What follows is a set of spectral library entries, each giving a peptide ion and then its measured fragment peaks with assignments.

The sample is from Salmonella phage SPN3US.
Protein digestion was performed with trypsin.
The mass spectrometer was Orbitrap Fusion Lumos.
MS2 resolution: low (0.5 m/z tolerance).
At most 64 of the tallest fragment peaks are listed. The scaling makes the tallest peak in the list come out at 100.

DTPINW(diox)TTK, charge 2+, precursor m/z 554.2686
110.15(6.8)
120.13(5.2)
129.18(51.1) "y1-H2O"
130.18(13.0)
136.17(5.8)
144.15(24.6)
147.11(18.7) "y1"
155.08(5.2)
169.13(5.7)
171.14(6.4)
175.15(7.8)
183.20(38.4)
185.14(5.3)
186.17(14.3)
187.28(5.5)
189.15(37.9) "a2"
199.16(4.6) "b2-H2O"
201.18(5.0)
211.19(12.3)
217.21(18.5) "b2"
235.15(5.2)
244.16(4.8)
248.20(5.7) "y2"
254.20(6.5)
255.20(5.9)
278.18(6.1)
296.23(5.4) "b3-H2O"
325.25(6.5)
333.19(6.4)
341.26(10.2) "y5^2"
342.23(8.7)
349.21(4.5) "y3"
354.32(5.6)
391.17(4.5)
402.83(4.8)
423.24(5.5)
424.29(5.0)
427.34(5.1) "b4"
432.27(4.7)
437.31(9.0) "y7-H2O^2"
441.30(9.8)
446.30(100.0) "y7^2"
455.30(9.8)
461.85(29.8)
526.35(7.0)
536.37(10.3)
537.36(5.3)
543.24(4.4)
545.44(12.2) "precursor-H2O^2"
550.26(5.0) "y4-NH3"
567.30(4.7) "y4"
607.36(4.5)
648.34(5.3)
664.39(4.7) "y5-NH3"
678.42(7.9)
681.32(52.9) "y5"
732.35(4.5)
794.44(37.9) "y6"
825.42(8.8)
855.58(4.4)
863.43(7.0)
891.52(50.6) "y7"
892.57(6.0) "y7 M+1"
922.51(38.4)
Confidence in the match: very likely, 90%